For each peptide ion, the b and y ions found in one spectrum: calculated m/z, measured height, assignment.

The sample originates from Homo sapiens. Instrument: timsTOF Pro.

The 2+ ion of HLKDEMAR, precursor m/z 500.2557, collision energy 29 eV
'251.1503','36'[b2] '494.2722','27'[b4] '506.2391','33'[y4] '621.2661','6'[y5] '749.3610','100'[y6]
'754.3552','17'[b6] '825.3923','22'[b7] '862.4451','35'[y7]

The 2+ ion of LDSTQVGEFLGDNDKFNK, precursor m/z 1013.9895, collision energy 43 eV
'408.2242','100'[y3] '536.3191','35'[y4] '545.2566','60'[b5] '644.3250','81'[b6] '765.3890','37'[y6]
'830.3890','44'[b8] '937.4374','41'[y8] '977.4575','66'[b9] '1050.5215','28'[y9] '1090.5415','67'[b10]
'1197.5898','43'[y10] '1383.6539','40'[y12] '1482.7223','21'[y13]

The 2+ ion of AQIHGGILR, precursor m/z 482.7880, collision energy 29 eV
'288.2030','20'[y2] '313.1870','13'[b3] '401.2871','10'[y3] '450.2459','7'[b4] '458.3085','45'[y4]
'515.3300','45'[y5] '564.2889','1'[b6] '652.3889','100'[y6] '677.3729','6'[b7] '765.4730','32'[y7]
'790.4570','11'[b8] '893.5316','7'[y8]

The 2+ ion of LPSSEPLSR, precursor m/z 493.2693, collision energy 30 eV
'211.1441','94'[b2] '262.1510','82'[y2] '472.2878','57'[y4] '601.3304','72'[y5] '688.3624','65'[y6]
'775.3945','39'[y7] '872.4472','100'[y8]

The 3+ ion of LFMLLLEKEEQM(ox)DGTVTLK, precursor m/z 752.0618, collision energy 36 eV
'261.1598','44'[b2] '361.2445','23'[y3] '392.2002','52'[b3] '505.2843','22'[b4] '561.3607','69'[y5]
'618.3683','48'[b5] '618.3821','32'[y6] '697.8452','71'[y12^2] '733.4091','46'[y7] '762.3665','74'[y13^2]
'818.9017','100'[b13^2] '818.9086','70'[y14^2] '847.4124','72'[b14^2] '875.4506','55'[y15^2] '880.4445','44'[y8]
'931.9926','51'[y16^2] '997.5129','87'[y17^2] '997.9943','41'[b17^2] '1071.0471','56'[y18^2] '1117.6326','54'[b9]
'1137.5457','49'[y10] '1246.6752','36'[b10] '1266.5883','28'[y11] '1374.7338','23'[b11] '1394.6832','38'[y12]

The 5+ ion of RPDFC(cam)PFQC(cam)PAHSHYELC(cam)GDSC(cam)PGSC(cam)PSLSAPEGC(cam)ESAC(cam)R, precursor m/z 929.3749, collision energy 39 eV
'369.1881','47'[b3] '493.2188','36'[y4] '516.2565','25'[b4] '524.7371','50'[b8^2] '533.2081','59'[y9^2]
'676.2872','51'[b5] '782.2920','6'[y6] '961.3955','81'[y18^2] '1015.4252','76'[b16^2] '1065.4088','58'[y9]
'1071.9673','73'[b17^2] '1151.9825','35'[b18^2] '1180.4933','100'[b19^2] '1223.4779','58'[y11] '1361.5381','69'[b22^2]
'1482.0913','55'[b25^2] '1520.6469','32'[y14]

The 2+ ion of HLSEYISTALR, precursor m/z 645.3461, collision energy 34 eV
'547.3198','46'[y5] '630.2882','28'[b5] '660.4039','55'[y6] '823.4672','46'[y7] '830.4043','41'[b7]
'952.5098','26'[y8] '1002.4891','100'[b9] '1039.5419','62'[y9] '1152.6259','58'[y10]